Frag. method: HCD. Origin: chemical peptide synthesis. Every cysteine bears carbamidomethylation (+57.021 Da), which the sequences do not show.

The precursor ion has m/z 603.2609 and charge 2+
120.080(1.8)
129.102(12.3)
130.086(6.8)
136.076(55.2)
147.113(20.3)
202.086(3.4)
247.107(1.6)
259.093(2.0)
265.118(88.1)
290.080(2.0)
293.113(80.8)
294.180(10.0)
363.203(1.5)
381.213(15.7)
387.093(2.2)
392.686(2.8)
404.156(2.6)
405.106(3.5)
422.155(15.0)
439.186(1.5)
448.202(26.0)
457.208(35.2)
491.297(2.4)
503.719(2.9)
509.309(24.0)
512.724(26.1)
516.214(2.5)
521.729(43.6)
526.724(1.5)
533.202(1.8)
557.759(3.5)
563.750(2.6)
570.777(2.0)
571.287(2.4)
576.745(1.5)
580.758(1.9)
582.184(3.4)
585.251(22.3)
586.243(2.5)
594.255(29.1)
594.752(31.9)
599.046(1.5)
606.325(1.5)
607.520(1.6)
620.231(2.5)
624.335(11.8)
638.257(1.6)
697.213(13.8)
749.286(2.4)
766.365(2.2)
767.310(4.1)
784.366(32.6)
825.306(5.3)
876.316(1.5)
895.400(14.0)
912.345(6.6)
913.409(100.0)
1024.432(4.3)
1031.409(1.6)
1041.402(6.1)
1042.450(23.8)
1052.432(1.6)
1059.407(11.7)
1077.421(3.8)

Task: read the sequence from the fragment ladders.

Neutral mass 1204.507 Da (precursor m/z 603.2609, 2+).

Series: y; read from: C-terminus; start: water plus a proton (19.018):
y1 147.113: +128.095 = K
y2 294.180: +147.067 = F
y3 381.213: +87.033 = S
y4 509.309: +128.096 = K
y5 624.335: +115.026 = D
y6 784.366: +160.031 = C(+57.02)
y7 913.409: +129.043 = E
y8 1042.450: +129.041 = E
Last y -> MH+ (whole peptide): 163.06 = Y

Starting from a proton (1.007), the b series reads from the N-terminus:
b2 293.113: +292.106 = possibly E + Y
b3 422.155: +129.042 = E
b4 582.184: +160.029 = C(+57.02)
b5 697.213: +115.029 = D
b6 825.306: +128.093 = K
b7 912.345: +87.039 = S
b8 1059.407: +147.062 = F
MH+ less water exceeds the last b ion by 128.10, corresponding to K

It matches YEECDKSFK, which is 1204.507 Da by calculation.

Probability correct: 99%
Annotated peaks:
| m/z | ion |
|---|---|
| 120.08 | Imm-F |
| 129.10 | y1-H2O |
| 130.09 | y1-NH3 |
| 136.08 | Imm-Y |
| 147.11 | y1 |
| 259.09 | EE internal |
| 265.12 | a2 |
| 290.08 | EC internal |
| 293.11 | b2 |
| 294.18 | y2 |
| 363.20 | y3-H2O |
| 381.21 | y3 |
| 392.69 | y6++ |
| 404.16 | b6-H2O++ |
| 405.11 | ECD internal |
| 422.16 | b3 |
| 448.20 | y7-H2O++ |
| 457.21 | y7++ |
| 491.30 | y4-H2O |
| 509.31 | y4 |
| 512.72 | y8-H2O++ |
| 521.73 | y8++ |
| 533.20 | ECDK internal |
| 582.18 | b4 |
| 594.26 | p-H2O++ |
| 594.75 | p-NH3++ |
| 606.33 | y5-H2O |
| 624.34 | y5 |
| 697.21 | b5 |
| 784.37 | y6 |
| 825.31 | b6 |
| 895.40 | y7-H2O |
| 912.35 | b7 |
| 913.41 | y7 |
| 1024.43 | y8-H2O |
| 1031.41 | a8 |
| 1041.40 | b8-H2O |
| 1042.45 | y8 |
| 1059.41 | b8 |